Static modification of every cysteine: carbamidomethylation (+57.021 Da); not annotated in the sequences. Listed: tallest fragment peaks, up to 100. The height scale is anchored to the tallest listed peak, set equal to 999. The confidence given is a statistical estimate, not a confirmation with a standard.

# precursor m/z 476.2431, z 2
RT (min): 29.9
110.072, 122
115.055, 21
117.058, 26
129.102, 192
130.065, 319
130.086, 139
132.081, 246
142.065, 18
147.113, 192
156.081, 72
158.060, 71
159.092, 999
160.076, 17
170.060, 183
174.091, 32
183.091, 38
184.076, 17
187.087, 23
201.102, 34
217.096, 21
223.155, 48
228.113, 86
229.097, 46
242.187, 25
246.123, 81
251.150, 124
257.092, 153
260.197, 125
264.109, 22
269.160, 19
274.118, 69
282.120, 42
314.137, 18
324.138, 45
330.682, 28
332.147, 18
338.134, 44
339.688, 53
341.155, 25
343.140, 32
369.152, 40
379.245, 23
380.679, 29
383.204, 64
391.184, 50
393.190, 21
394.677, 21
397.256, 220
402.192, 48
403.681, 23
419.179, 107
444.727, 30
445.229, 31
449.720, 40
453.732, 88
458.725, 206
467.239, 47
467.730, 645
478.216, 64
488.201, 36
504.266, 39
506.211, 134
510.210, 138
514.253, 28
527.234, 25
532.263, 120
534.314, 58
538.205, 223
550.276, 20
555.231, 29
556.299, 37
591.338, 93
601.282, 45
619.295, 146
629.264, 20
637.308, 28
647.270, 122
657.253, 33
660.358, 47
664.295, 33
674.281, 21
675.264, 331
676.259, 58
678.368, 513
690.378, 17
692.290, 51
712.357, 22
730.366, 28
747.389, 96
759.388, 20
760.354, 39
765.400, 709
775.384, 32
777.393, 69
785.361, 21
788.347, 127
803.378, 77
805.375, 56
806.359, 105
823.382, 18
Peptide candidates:
* WSSGHHLK, probability 99%
PTMs: none | Formula: C43H62N14O11 | Explained intensity: 55% | Bonds covered: 7 of 7 | Protein match: WD repeat-containing protein 55 (WDR55, Q9H6Y2) | Species: Homo sapiens | Precursor neutral mass: 950.472 Da
Marked peaks:
110.072	imm. H
129.102	y(1)-H2O
130.086	y(1)-NH3
147.113	y(1)
159.092	imm. W
223.155	internal HL-CO
242.187	y(2)-H2O
246.123	a(2)
251.150	internal HL
260.197	y(2)
264.109	internal SGH-H2O
274.118	b(2)
282.120	internal SGH
330.682	y(6)-H2O²⁺
332.147	internal GHH
339.688	y(6)²⁺
343.140	b(3)-H2O
369.152	internal SSGH
379.245	y(3)-H2O
383.204	y(7)²⁺
397.256	y(3)
419.179	internal SGHH
445.229	internal GHHL
467.239	prec-H2O²⁺
467.730	prec-NH3²⁺
527.234	a(5)
534.314	y(4)
555.231	b(5)
591.338	y(5)
660.358	y(6)-H2O
664.295	a(6)
674.281	b(6)-H2O
678.368	y(6)
692.290	b(6)
747.389	y(7)-H2O
765.400	y(7)
805.375	b(7)

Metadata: Taxon: Homo sapiens. Fragmentation was carried out by HCD.